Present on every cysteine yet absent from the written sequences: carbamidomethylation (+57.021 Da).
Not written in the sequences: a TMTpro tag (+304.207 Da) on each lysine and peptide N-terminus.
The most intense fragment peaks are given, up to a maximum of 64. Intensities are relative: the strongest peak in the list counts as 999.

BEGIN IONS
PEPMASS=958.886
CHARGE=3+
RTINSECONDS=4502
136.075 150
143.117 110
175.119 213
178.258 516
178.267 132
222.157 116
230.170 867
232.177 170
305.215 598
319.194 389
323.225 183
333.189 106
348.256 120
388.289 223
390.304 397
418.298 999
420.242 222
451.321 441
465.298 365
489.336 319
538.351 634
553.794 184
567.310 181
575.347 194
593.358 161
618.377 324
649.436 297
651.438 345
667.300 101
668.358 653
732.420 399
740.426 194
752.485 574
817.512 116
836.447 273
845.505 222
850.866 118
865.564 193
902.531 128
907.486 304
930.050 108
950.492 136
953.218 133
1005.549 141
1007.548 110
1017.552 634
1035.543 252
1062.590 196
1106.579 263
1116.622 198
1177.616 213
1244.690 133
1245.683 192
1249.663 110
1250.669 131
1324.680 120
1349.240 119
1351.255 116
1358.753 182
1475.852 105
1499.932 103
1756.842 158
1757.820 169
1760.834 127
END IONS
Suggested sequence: IAENLGDVQMSDKITISK
Reliability: near certain, 99%
Modifications: only the fixed ones
Molecular formula: C107[13C]21H219N25[15N]6O39S
Theoretical neutral mass: 2873.6354 Da
Intensity explained: 46%
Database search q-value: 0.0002
Protein's organism: Mus musculus
Precursor neutral mass: 2873.636 Da
Order taken from the database: S11-D12
Ions assigned: [(418.298, "b1+"), (538.351, "y2+"), (1017.552, "b7+"), (305.215, "whole tag"), (752.485, "y4+"), (451.321, "y1+"), (732.420, "b4+"), (390.304, "a1+"), (651.438, "y3+"), (618.377, "b3+"), (489.336, "b2+"), (649.436, "y6++"), (845.505, "b5+"), (1116.622, "b8+"), (865.564, "y5+"), (1245.683, "b9+ iso1"), (1005.549, "b13++"), (953.218, "parent-NH3+++"), (1244.690, "b9+"), (902.531, "b6+"), (817.512, "a5+"), (1499.932, "y8+")]

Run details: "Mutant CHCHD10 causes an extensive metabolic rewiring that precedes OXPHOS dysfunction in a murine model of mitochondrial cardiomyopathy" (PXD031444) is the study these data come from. The origin of the sample is Mus musculus. The enzyme used for digestion was trypsin. The mass spectrometer used was Orbitrap Fusion Lumos, with HCD as the fragmentation method.